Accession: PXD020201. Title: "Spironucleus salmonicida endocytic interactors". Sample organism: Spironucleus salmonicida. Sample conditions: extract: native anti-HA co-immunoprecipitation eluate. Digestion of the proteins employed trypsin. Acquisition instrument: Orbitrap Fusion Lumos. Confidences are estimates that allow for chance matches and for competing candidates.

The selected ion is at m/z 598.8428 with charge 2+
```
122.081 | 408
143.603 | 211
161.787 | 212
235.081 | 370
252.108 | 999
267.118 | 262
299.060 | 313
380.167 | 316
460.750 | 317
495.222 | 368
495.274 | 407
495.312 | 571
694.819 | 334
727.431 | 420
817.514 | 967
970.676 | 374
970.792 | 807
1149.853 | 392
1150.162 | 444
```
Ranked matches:
1. NHQPILFISK, probability 60%
2. none of these, probability 40%
Precursor neutral mass: 1195.671 Da
Fragment ions:
252.11 → b2
817.51 → y7
235.08 → b2-NH3
380.17 → b3